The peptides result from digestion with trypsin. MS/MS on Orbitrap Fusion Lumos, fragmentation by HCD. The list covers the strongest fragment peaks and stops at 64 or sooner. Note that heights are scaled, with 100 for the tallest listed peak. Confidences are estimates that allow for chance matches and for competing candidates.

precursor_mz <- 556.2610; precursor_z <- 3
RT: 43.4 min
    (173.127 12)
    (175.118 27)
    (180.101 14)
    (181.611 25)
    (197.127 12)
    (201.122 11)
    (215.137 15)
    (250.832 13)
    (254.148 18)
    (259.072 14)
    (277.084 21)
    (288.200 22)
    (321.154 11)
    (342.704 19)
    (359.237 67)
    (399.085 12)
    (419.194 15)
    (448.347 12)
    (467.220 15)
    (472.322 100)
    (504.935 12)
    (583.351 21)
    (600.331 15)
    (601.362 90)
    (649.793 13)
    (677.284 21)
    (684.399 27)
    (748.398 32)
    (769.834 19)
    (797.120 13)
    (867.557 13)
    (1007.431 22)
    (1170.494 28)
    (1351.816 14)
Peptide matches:
  ASLM[+15.9949]EENQM[+15.9949]ELALR (almost certain)
Modified residues: oxidation on M4 and oxidation on M9 | Molecular formula: C67H115N19O26S2 | Mass error: -5.4 ppm | Precursor neutral mass: 1665.761 Da
Interpreted peaks: 173.127 is int. SL-CO, 175.118 is y1, 201.122 is int. SL, 254.148 is b3-H2O, 259.072 is int. M[+15.9949]E-H2O, 277.084 is int. M[+15.9949]E, 288.200 is y2, 359.237 is y3, 419.194 is b4, 472.322 is y4, 583.351 is y5-H2O, 601.362 is y5, 677.284 is b6, 684.399 is y6-CH4SO, 748.398 is y6